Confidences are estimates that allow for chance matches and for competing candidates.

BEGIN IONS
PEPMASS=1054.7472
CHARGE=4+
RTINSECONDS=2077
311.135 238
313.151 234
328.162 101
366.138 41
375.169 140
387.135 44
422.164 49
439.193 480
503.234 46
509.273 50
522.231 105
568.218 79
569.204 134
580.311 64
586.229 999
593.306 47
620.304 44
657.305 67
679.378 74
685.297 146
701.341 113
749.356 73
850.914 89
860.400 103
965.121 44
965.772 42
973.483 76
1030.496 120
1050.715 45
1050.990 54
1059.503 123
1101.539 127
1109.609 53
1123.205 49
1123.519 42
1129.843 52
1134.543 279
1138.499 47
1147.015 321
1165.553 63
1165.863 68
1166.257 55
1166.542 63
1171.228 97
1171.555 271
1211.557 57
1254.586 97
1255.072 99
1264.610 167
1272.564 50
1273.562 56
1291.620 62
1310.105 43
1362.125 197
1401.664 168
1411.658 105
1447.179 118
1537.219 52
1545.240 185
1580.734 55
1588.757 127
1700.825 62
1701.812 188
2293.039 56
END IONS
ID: QAQQMVQPQ[+0.9840]SPVAVSQSKPGC[+57.0215]YDNGKHYQINQQWER [0.65] / QAQQMVQ[+0.9840]PQSPVAVSQSKPGC[+57.0215]YDNGKHYQINQQWER [0.15] / QAQQMVQPQSPVAVSQSKPGC[+57.0215]YDNGKHYQINQQWER as its M+1 isotope [0.05]
From protein: Fibronectin (FN1, P02751) | Protein positions: 32-67 | Measured neutral mass: 4214.960 Da
Fragment annotation (best match): 860.400 (y6); 973.483 (y7); 1101.539 (y8); 1264.610 (y9); 1401.664 (y10); 701.341 (y10++); 1700.825 (y13); 850.914 (y13++); 2293.039 (y18); 1147.015 (y18++); 1254.586 (y20++); 1362.125 (y22++); 1411.658 (y23++); 1447.179 (y24++); 965.121 (y24+++); 1545.240 (y26++); 1030.496 (y26+++); 1588.757 (y27++); 1059.503 (y27+++); 1701.812 (y29++); 328.162 (b3); 1138.499 (y18-NH3++); 1310.105 (y21-NH3++); 311.135 (b3-NH3); 439.193 (b4-NH3)

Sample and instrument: The sample was taken from Homo sapiens. Sample details: strain: primary adipose-derived stem cells; medium: StemPro E8 serum- and albumin-free medium; time: 24 h preconditioning; method: nanoUPLC C18 reversed phase, Q Exactive Plus, positive mode, label-free. The digesting enzyme was trypsin. The experiment used HCD for fragmentation.